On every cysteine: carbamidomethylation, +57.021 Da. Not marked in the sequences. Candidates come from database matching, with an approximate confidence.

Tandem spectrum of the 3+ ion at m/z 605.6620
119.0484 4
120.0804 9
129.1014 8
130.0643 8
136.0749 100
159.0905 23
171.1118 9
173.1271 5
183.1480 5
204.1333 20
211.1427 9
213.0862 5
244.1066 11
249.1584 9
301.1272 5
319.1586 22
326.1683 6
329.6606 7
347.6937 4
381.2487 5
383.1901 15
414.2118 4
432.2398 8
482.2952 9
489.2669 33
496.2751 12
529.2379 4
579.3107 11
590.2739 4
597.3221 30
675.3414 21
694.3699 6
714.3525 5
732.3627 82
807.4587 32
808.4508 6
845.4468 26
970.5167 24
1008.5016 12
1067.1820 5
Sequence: DPIGITPLYIGWGLDGK
Conf.: 0.98
Alternatives: n/a
Modifications: none | Molecular formula: C86H131N19O24 | Mass error: +1.5 ppm | Intensity explained: 91% | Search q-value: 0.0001 | Neutral mass: 1813.964 Da | Order taken from the database: D1-P2, G16-K17
What each peak is: immonium Y at 136.0749; y7 at 732.3627; y5 at 489.2669; b8 at 807.4587; b6 at 597.3221; y8 at 845.4468; b9 at 970.5167; immonium W at 159.0905; y3 at 319.1586; y6 at 675.3414; y2 at 204.1333; b4 at 383.1901; y9 at 1008.5016; b5 at 496.2751; b6-H2O at 579.3107; int. GW at 244.1066; int. IG at 171.1118; int. PIGIT at 482.2952; int. PI at 211.1427; y1-H2O at 129.1014; y4 at 432.2398; y6-NH3++ at 329.6606; b3 at 326.1683; b7 at 694.3699; int. PI-CO at 183.1480; b2 at 213.0862; int. GWG at 301.1272; int. PIGI at 381.2487; y7-H2O at 714.3525; int. IGWG at 414.2118

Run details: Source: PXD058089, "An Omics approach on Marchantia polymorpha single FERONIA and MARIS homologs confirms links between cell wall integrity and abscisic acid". Biological source: Marchantia polymorpha. Experimental condition: run type: fraction series; material: thallus with rhizoids; pooled conditions: Tak-1, Tak-2, Mpfer-1, Mpmri-1; extract: strong cation exchange fractionation; fraction: SCX fraction 7. Digest: trypsin. The mass spectrometer used was Q Exactive Plus, with HCD as the fragmentation method.